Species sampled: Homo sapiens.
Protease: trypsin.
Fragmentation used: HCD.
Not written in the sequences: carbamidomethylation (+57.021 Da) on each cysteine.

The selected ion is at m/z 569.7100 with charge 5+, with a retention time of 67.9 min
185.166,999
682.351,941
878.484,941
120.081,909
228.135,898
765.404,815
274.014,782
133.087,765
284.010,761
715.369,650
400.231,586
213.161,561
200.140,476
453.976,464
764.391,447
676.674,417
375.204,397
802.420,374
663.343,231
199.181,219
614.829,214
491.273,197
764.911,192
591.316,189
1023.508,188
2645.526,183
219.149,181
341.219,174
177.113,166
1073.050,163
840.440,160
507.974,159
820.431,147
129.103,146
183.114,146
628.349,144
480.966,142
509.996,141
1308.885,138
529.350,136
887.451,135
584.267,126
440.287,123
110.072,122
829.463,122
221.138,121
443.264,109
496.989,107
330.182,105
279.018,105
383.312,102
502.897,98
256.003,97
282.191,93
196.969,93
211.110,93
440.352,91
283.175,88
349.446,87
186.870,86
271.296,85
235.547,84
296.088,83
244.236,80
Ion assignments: 400.231 is y3 | 628.349 is y5 | 765.404 is y6 | 878.484 is y7 | 614.829 is y10^2 | 1023.508 is y18^2 | 1073.050 is y19^2 | 802.420 is y21^3 | 840.440 is y22^3 | 213.161 is b2 | 440.287 is b4 | 820.431 is y14-H2O^2 | 185.166 is a2 | 341.219 is internal-LIN | 375.204 is internal-NLF | 110.072 is H immonium | 120.081 is F immonium
Best match: VLINLFVGTDDKN[Deamidated]SVNHVIHIDQPR
Certainty: 80%
Lower-ranked matches: VLINLFVGTDDKNSVN[Deamidated]HVIHIDQPR (prob. 5%)
The peaks do not settle the modification site.
Source protein: Neprilysin (MME, P08473)
Precursor neutral mass: 2843.514 Da